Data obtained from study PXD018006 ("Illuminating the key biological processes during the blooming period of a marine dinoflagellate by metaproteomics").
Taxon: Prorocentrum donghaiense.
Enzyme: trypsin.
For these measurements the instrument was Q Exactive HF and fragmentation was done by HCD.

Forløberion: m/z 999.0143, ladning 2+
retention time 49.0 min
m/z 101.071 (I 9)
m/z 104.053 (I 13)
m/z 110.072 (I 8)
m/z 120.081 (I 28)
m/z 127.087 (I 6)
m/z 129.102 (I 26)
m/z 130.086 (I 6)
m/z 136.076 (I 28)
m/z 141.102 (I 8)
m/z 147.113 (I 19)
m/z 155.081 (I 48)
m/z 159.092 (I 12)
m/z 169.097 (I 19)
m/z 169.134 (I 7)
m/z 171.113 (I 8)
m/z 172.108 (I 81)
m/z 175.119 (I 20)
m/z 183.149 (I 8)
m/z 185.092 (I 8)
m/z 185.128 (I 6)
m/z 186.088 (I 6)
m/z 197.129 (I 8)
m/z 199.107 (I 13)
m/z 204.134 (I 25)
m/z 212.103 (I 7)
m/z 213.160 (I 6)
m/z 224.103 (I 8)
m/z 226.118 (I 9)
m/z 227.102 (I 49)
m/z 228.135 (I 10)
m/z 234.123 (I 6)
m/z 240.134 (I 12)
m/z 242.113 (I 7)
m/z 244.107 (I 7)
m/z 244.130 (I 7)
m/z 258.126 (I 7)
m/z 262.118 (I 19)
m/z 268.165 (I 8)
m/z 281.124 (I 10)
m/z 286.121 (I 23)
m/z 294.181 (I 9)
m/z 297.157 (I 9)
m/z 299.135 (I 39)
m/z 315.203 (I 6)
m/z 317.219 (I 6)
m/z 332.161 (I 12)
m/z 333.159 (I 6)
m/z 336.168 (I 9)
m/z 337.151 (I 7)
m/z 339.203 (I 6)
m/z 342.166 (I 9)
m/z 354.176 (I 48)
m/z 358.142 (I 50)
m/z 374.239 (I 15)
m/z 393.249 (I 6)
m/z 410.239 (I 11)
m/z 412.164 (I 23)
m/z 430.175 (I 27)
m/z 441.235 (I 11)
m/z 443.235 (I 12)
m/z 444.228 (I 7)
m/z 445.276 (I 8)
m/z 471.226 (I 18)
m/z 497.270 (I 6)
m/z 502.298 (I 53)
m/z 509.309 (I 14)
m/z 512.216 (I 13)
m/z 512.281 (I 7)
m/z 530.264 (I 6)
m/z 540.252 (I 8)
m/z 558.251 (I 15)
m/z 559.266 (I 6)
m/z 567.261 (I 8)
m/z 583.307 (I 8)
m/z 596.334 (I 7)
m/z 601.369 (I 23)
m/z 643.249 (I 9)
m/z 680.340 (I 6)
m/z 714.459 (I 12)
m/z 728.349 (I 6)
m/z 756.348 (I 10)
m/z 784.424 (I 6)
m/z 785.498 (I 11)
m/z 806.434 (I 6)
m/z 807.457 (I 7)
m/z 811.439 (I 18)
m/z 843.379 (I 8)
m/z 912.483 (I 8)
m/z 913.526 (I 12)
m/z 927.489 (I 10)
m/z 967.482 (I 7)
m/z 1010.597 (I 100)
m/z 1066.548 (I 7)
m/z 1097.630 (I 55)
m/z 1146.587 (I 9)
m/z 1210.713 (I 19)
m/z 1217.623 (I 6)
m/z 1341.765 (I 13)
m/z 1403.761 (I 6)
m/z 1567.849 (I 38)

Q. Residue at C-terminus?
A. Lysine [K].

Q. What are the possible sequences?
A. GSPGMPEMLSPGAALVGAGLGK
Reliability: very high, 98%
Runners-up: none close

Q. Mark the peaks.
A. M immonium at 104.053 | y(1)-H2O+ at 129.102 | y(1)-NH3+ at 130.086 | y(1)+ at 147.113 | int GAG at 186.088 | y(2)+ at 204.134 | b(3)-H2O+ at 224.103 | int PGA at 226.118 | int VGA at 228.135 | b(3)+ at 242.113 | b(4)-H2O+ at 281.124 | int PGM at 286.121 | int PGAA at 297.157 | b(4)+ at 299.135 | y(3)+ at 317.219 | int MLS at 332.161 | int MPE at 358.142 | y(4)+ at 374.239 | int PGAAL at 410.239 | b(5)-H2O+ at 412.164 | b(5)+ at 430.175 | y(5)+ at 445.276 | int PEML at 471.226 | y(6)+ at 502.298 | int PGAALV at 509.309 | int PGMPE at 512.216 | y(7)+ at 601.369 | y(17)++ at 784.424 | y(12)+ at 1010.597 | y(13)+ at 1097.630 | y(14)+ at 1210.713 | y(15)+ at 1341.765 | y(17)+ at 1567.849

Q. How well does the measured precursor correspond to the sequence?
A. +0.9 ppm, based on a calculated m/z of 999.0134.

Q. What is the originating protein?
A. Dihydroxy-acid dehydratase (PCOR1329_LOCUS71667, A0ABN9WZQ8, Prorocentrum cordatum), residues 491 to 512.